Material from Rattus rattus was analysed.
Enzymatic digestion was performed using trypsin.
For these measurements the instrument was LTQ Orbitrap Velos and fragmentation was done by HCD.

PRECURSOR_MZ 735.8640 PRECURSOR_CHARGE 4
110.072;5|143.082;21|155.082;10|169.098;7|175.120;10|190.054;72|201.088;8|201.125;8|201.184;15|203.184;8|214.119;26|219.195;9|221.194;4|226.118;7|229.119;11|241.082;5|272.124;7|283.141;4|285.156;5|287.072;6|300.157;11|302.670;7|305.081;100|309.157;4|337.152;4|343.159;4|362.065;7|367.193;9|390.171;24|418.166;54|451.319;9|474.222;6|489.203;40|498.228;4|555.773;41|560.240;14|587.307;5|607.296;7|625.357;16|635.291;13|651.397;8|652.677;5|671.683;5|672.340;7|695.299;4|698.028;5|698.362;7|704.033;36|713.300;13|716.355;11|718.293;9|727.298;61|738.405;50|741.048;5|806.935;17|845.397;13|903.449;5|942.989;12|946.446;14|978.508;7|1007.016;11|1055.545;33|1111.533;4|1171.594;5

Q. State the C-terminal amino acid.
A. Lysine, written K.

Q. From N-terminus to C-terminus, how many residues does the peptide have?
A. Residue count: 25.

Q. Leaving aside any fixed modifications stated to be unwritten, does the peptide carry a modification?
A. Yes, it bears acetylation on the N-terminus, oxidation on M1 and an iTRAQ 8-plex tag on K25.

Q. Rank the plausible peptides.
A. {"(ac)-M(ox)DLAAAAEPGAGSQHPEVRDEVAEK(itraq8)": "secure"}

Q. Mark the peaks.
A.
110.072 → imm H
143.082 → int. AA
155.082 → int. PG
190.054 → b1
201.088 → int. AE
201.125 → int. DL-28
214.119 → int. AAA
226.118 → int. PGA
229.119 → int. DL
241.082 → b2-64
272.124 → int. AAE
283.141 → int. PGAG
285.156 → int. AAAA
287.072 → b2-18
300.157 → int. DLA
305.081 → b2
343.159 → int. AAAE
390.171 → a3
418.166 → b3
451.319 → y1
489.203 → b4
498.228 → int. PGAGSQ
560.240 → b5
625.357 → y8(2+)
651.397 → y3
652.677 → y15(3+)
671.683 → y16(3+)
704.033 → y17(3+)
738.405 → y10(2+)
806.935 → y11(2+)
942.989 → y14(2+)
978.508 → y15(2+)
1007.016 → y16(2+)
1055.545 → y17(2+)